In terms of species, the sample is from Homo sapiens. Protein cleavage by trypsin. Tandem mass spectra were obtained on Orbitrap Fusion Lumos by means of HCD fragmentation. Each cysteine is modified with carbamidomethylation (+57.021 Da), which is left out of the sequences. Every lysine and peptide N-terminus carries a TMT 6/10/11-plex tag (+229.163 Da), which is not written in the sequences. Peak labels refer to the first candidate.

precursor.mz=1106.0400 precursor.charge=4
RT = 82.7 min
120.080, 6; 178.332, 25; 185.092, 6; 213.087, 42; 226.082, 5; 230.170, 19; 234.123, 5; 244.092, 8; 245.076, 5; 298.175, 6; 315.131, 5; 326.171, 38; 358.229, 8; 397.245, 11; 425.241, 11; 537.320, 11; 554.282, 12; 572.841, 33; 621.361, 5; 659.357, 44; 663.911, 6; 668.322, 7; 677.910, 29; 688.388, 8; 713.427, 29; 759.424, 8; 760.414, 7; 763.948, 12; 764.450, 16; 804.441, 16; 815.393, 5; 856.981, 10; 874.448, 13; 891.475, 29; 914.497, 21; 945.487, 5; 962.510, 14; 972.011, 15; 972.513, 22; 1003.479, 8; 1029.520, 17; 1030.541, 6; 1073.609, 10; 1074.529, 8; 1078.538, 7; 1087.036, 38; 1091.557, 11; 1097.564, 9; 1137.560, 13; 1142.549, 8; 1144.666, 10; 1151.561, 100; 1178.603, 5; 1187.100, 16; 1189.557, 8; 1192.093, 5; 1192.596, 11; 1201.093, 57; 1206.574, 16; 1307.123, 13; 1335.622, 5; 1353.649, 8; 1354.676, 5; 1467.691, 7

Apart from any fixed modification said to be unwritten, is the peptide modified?
No.

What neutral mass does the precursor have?
Multiplying (m/z − 1.00728) by 4 gives a neutral mass of 4420.131 Da.

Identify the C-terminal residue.
Asparagine, written N.

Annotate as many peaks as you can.
- 120.080: imm. F
- 185.092: int. PD-CO
- 213.087: int. PD
- 226.082: int. EN-H2O
- 230.170: tag ion
- 244.092: int. EN
- 245.076: int. ED
- 315.131: y3-H2O
- 326.171: int. EVP
- 358.229: b1
- 425.241: int. VPDL
- 537.320: b6²⁺
- 554.282: int. PDLVE
- 572.841: b7²⁺
- 621.361: b8²⁺
- 659.357: b4
- 668.322: y10-H2O²⁺
- 677.910: b9²⁺
- 688.388: int. SKNE
- 713.427: b10²⁺
- 763.948: b11²⁺
- 764.450: b11²⁺+i
- 804.441: y5
- 856.981: b13²⁺
- 874.448: y6-NH3
- 891.475: y6
- 914.497: b14²⁺
- 945.487: y7-NH3
- 962.510: y7
- 972.011: b15²⁺
- 972.513: b15²⁺+i
- 1029.520: b16²⁺
- 1074.529: y8-NH3
- 1087.036: b17²⁺
- 1091.557: y8
- 1142.549: b18-H2O²⁺
- 1144.666: b7
- 1151.561: b18²⁺
- 1189.557: y9-NH3
- 1192.093: b19-H2O²⁺
- 1192.596: b19-H2O²⁺+i
- 1201.093: b19²⁺
- 1206.574: y9
- 1307.123: b21²⁺
- 1353.649: y10
- 1354.676: b22-H2O²⁺
- 1467.691: y11

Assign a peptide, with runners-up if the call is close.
{"QSVDGKAPLATGEDDDDEVPDLVENFDEASKNEAN": "98%"}

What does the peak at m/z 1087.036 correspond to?
Assignment for m/z 1087.036: b17²⁺, i.e. the first 17 residues (QSVDGKAPLATGEDDDD), charge 2+.